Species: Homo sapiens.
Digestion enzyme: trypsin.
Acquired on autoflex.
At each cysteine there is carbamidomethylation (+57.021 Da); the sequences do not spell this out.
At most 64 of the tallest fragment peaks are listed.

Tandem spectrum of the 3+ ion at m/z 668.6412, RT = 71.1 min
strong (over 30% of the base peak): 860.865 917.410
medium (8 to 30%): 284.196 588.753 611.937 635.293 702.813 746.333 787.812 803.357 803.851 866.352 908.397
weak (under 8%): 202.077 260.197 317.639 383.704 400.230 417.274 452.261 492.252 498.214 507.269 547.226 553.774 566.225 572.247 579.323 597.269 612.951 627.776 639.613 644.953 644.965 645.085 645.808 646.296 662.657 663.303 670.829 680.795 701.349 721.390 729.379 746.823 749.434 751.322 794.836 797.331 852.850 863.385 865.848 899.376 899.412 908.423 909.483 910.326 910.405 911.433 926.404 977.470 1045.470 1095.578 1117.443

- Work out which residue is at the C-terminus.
  K = lysine.

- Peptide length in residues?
  17 residues.

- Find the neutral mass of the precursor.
  Applying (m/z − 1.00728) × 3 yields 2002.902 Da.

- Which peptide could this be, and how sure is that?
    AVLDNSDLMHCLEMDIK, probability 0.99

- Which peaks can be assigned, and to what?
  y2 (260.20), y7 (908.42), y8 (1045.47), y9 2+ (588.75), y11 2+ (702.81), y12 2+ (746.33), y13 2+ (803.36), y14 2+ (860.87), y15 2+ (917.41), y15 3+ (611.94), y16 3+ (644.97), b3 (284.20), y13-NH3 2+ (794.84), y15-H2O 2+ (908.40)